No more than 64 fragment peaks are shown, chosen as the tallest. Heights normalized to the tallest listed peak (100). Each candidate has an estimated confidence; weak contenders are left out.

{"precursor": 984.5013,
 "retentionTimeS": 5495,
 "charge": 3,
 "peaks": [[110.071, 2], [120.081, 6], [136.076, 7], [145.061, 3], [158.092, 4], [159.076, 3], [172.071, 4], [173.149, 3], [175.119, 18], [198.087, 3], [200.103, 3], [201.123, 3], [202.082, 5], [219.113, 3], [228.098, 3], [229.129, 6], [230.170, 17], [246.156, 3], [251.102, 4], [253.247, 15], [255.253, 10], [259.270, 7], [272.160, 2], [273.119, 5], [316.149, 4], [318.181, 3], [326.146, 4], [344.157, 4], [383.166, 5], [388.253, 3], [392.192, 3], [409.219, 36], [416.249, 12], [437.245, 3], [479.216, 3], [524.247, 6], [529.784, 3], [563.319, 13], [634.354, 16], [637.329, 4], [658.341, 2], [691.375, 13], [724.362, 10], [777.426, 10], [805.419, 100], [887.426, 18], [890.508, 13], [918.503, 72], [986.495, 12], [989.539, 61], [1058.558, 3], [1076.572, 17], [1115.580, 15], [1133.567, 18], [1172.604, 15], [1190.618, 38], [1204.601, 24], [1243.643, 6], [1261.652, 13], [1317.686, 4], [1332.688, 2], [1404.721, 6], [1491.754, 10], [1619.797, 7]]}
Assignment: [+229.1629]-WFAGNLASGGAAGASSLAFVYSLDYAR
Confidence: firm
Competing matches: none in contention
Mods: a TMT 6/10/11-plex tag on the N-terminus
Molecular formula: C133[13C]4H200N33[15N]O39
Cleavages seen: 24 of 26
Organism: Pisum sativum
Measured neutral mass: 2950.482 Da
Assignments: 175.119: y1, 246.156: y2, 409.219: y3, 524.247: y4, 637.329: y5, 724.362: y6, 887.426: y7, 986.495: y8, 1133.567: y9, 1204.601: y10, 1317.686: y11, 1404.721: y12, 1491.754: y13, 1619.797: y15, 416.249: b1, 563.319: b2, 634.354: b3, 691.375: b4, 805.419: b5, 918.503: b6, 989.539: b7, 1076.572: b8, 1190.618: b10, 1261.652: b11, 1332.688: b12, 158.092: y1-NH3, 229.129: y2-NH3, 392.192: y3-NH3, 1058.558: b8-H2O, 1115.580: b9-H2O, 1172.604: b10-H2O, 1243.643: b11-H2O, 388.253: a1, 777.426: a5, 890.508: a6, 145.061: int. SG, 159.076: int. AS, 172.071: int. GN, 200.103: int. GAA, 201.123: int. SL, 202.082: int. SGG, 219.113: int. FA, 251.102: int. YS, 272.160: int. LAS, 273.119: int. ASGG, 316.149: int. SLD, 318.181: int. AFV, 479.216: int. YSLD, 120.081: F immonium, 136.076: Y immonium, 230.170: intact tag

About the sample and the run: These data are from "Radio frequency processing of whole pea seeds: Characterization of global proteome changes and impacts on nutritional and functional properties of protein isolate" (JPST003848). The sample was prepared from Lathyrus oleraceus subsp. oleraceus. Sample details: material: seed protein isolate. The protease used was trypsin. Source instrument: Q Exactive.